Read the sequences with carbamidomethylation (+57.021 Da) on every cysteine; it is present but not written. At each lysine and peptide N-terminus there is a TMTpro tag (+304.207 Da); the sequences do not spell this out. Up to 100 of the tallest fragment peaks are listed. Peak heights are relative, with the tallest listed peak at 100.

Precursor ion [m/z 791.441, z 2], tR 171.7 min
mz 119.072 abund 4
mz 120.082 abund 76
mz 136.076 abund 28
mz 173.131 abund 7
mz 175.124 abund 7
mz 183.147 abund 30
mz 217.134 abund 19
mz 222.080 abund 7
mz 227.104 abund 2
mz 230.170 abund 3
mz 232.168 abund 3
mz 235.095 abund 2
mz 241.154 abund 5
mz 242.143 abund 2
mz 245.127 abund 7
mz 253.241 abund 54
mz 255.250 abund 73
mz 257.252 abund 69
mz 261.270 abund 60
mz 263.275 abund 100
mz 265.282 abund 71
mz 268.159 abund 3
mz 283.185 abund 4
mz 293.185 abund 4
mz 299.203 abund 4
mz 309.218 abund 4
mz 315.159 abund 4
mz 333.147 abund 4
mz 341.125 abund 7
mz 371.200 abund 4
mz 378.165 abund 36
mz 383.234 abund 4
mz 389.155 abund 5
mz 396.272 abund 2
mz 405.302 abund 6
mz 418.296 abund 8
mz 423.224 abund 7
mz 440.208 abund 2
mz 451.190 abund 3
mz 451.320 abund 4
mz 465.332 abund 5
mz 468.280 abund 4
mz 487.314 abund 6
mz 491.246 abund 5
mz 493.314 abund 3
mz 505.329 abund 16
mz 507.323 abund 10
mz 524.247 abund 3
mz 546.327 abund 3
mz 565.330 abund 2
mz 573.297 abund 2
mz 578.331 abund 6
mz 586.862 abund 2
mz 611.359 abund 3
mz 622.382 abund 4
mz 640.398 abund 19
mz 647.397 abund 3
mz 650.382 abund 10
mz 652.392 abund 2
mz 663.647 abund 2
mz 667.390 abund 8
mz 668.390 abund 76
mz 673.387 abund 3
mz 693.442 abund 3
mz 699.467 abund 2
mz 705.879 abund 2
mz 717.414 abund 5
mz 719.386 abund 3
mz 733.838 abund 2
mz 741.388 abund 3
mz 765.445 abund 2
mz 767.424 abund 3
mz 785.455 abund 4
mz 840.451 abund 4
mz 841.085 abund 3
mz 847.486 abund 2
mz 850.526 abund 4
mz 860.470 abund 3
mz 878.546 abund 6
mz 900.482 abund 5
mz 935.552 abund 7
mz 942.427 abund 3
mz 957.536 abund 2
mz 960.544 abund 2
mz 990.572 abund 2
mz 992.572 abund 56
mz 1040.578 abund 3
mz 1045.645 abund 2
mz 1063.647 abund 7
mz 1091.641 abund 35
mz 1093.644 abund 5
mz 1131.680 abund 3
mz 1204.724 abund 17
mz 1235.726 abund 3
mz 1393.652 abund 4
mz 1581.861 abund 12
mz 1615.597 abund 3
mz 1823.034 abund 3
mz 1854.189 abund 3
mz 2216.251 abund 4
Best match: LSYPLGGVLPFD (99%)
PTMs: only the fixed ones | Chemical formula: C70[13C]7H117N13[15N]2O20 | Calculated monoisotopic mass: 1580.8775 Da | Explained intensity: 34% | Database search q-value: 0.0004 | Peptide ends: one end was not made by the enzyme
Labelled peaks: 120.082 (imm F); 136.076 (imm Y); 378.165 (y3); 418.296 (b1); 487.314 (b2-H2O); 491.246 (y4); 505.329 (b2); 640.398 (a3); 650.382 (b3-H2O); 668.390 (b3); 765.445 (b4); 935.552 (b6); 992.572 (b7); 1063.647 (a8); 1091.641 (b8); 1204.724 (b9)

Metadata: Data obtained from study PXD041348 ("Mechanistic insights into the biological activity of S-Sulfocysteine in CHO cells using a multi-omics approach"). The sample was obtained from Cricetulus griseus. Proteolysis: trypsin. Spectra were acquired on timsTOF Pro.